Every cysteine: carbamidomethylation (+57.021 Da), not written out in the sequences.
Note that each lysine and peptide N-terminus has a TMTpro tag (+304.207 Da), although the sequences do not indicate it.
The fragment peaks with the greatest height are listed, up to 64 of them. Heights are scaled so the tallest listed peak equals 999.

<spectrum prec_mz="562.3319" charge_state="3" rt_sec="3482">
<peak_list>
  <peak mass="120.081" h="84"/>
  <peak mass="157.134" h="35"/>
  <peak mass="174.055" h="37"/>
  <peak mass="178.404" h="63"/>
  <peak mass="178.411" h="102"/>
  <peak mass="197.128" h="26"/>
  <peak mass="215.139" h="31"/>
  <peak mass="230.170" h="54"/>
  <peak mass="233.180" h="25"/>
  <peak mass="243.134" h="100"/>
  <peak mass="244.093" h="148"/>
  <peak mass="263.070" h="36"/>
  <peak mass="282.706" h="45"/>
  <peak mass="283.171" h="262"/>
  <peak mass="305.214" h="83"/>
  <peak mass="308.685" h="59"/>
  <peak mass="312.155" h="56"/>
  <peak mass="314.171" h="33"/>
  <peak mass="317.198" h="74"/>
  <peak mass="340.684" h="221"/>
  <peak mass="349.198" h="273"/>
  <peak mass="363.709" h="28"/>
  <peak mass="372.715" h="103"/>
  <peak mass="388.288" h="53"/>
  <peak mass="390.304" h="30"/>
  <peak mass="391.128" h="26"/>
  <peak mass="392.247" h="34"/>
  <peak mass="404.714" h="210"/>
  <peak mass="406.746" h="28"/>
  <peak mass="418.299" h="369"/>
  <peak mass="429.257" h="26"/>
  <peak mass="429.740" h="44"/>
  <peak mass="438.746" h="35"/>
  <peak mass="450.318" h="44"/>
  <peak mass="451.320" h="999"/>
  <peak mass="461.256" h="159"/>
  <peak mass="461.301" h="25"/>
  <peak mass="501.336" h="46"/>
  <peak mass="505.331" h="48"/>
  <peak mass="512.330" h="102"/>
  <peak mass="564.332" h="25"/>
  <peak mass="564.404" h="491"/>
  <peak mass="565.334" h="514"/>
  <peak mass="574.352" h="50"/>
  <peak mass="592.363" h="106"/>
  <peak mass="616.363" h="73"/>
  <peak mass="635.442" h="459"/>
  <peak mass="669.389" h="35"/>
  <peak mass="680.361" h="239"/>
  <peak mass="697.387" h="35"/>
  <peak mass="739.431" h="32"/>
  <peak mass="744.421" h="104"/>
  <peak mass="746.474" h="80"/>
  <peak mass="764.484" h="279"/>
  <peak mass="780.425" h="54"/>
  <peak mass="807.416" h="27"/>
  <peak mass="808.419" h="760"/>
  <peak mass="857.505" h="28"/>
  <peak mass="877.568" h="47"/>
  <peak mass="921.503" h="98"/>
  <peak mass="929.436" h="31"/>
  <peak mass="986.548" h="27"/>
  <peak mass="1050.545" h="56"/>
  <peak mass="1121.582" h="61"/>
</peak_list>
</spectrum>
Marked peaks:
  451.32 y1 +K
  564.40 y2 +L
  282.71 y2(2+)
  635.44 y3 +A
  764.48 y4 +E
  877.57 y5 +L
  418.30 b1 +L
  565.33 b2 +M(ox)
  680.36 b3 +D
  808.42 b4 +Q
  921.50 b5 +L
  1050.55 b6 +E
  1121.58 b7 +A
  746.47 y4-H2O
  501.34 b2-CH4SO
  616.36 b3-CH4SO
  744.42 b4-CH4SO
  857.51 b5-CH4SO
  986.55 b6-CH4SO
  390.30 a1
  780.43 a4
  215.14 internal LE-CO
  243.13 internal LE
  244.09 internal DQ
  263.07 internal M(ox)D
  314.17 internal LEA
  391.13 internal M(ox)DQ
  305.21 whole tag
Best hit: LM(ox)DQLEALK
Chance of being right: 99%
Runners-up: none found
Modified residues: oxidation on M2
Error: +0.7 ppm
Explained intensity: 67%
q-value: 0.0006
Protein match: Vacuolar protein sorting-associated protein VTA1 homolog (VTA1, Q9NP79)
Residues: 63-71
Residues whose order the peaks leave open: none

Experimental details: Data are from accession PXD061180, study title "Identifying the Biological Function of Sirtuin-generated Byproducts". Sample source (organism): Homo sapiens. The sample: strain: HCT116; material: cell lysate; extract: soluble fraction after 48-58 °C heat gradient; multiplexed treatments: water control, O-acetyl-ADP-ribose, ADP-ribose, nicotinamide, NAD, AMP (1 mM each). The proteins underwent trypsin digestion. Tandem mass spectra were obtained on Orbitrap Fusion Lumos by means of HCD fragmentation.